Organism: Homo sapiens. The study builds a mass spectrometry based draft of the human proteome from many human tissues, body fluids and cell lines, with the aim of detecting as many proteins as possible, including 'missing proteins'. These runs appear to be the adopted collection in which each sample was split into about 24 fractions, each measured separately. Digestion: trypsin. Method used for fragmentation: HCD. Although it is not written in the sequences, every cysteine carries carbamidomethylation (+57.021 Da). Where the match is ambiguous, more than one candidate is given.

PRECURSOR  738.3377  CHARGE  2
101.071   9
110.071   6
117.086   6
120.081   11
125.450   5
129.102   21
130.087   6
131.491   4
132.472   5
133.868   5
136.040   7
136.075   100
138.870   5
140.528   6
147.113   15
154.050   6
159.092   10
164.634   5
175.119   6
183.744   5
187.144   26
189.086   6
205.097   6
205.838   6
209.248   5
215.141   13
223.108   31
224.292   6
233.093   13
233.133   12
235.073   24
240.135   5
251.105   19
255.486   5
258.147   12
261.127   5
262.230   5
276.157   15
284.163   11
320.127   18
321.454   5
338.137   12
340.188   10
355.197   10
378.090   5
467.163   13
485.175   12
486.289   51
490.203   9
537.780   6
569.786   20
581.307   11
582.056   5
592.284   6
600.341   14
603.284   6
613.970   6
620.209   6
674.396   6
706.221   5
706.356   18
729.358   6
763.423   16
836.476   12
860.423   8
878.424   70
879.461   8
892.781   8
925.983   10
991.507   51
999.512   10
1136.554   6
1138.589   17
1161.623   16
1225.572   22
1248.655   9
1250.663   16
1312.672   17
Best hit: YSSM(+15.99)IDYNPLEK
Assignment confidence: high, 99%
Alternative assignments: none
Modifications: oxidation on M4; Elemental formula: C65H98N14O23S; Theoretical neutral mass: 1474.6650 Da; Mass error: -2.8 ppm; Protein's organism: Homo sapiens; Measured neutral mass: 1474.661 Da
Identified fragments: 147.113 [y1]; 276.157 [y2]; 486.289 [y4]; 600.341 [y5]; 878.424 [y7]; 991.507 [y8]; 569.786 [y9++]; 1225.572 [y10]; 251.105 [b2]; 338.137 [b3]; 485.175 [b4]; 129.102 [y1-H2O]; 130.087 [y1-NH3]; 258.147 [y2-H2O]; 860.423 [y7-H2O]; 537.780 [y9-CH4SO++]; 233.093 [b2-H2O]; 320.127 [b3-H2O]; 467.163 [b4-H2O]; 223.108 [a2]; 233.133 [internal-M(+15.99)I-CO]; 261.127 [internal-M(+15.99)I]; 340.188 [internal-PLE]; 136.075 [immonium Y]